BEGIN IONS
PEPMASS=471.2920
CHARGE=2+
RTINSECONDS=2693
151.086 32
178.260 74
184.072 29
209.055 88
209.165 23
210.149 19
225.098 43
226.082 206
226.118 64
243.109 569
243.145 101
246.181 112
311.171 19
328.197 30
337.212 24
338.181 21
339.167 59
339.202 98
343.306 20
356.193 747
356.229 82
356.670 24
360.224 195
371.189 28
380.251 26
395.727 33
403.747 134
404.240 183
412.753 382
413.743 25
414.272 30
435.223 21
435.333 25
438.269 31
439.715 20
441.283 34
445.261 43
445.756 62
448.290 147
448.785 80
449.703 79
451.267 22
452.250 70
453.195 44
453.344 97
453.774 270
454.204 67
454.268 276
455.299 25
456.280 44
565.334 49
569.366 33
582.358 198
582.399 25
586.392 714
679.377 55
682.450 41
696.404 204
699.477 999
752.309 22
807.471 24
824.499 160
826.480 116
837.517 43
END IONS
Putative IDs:
1. NQIILNKV [0.99]
Mods: none; Monoisotopic mass: 940.5706 Da; Matched intensity: 72%; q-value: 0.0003; Protein: Protein lin-54 homolog (LIN54, Q6MZP7); Location: 113-120; Taxon: Homo sapiens; Order not fixed by the main ion series: none
Ion assignments: 699.477 -> y6+, 356.193 -> b3+, 586.392 -> y5+, 243.109 -> b2+, 412.753 -> b7++, 226.082 -> b2-NH3+, 696.404 -> b6+, 582.358 -> b5+, 360.224 -> y3+, 404.240 -> b7-NH3++, 824.499 -> b7+, 403.747 -> b7-H2O++, 246.181 -> y2+, 243.145 -> internal NK, 356.229 -> internal LNK, 452.250 -> b4-NH3+, 339.167 -> b3-NH3+, 679.377 -> b6-NH3+, 565.334 -> b5-NH3+, 456.280 -> y4-NH3+, 225.098 -> b2-H2O+, 682.450 -> y6-NH3+, 569.366 -> y5-NH3+, 414.272 -> y7++, 328.197 -> a3+, 455.299 -> y4-H2O+, 807.471 -> b7-NH3+, 451.267 -> b4-H2O+, 338.181 -> b3-H2O+

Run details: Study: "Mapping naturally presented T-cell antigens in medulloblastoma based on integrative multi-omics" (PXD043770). In terms of species, the sample is from Homo sapiens. Sample details: material: brain tumor tissue; clinical group: medulloblastoma; extract: HLA class I immunoprecipitation (W6/32). Protease treatment was omitted before the peptides were measured. Recorded with CID fragmentation (instrument: Orbitrap Fusion Lumos).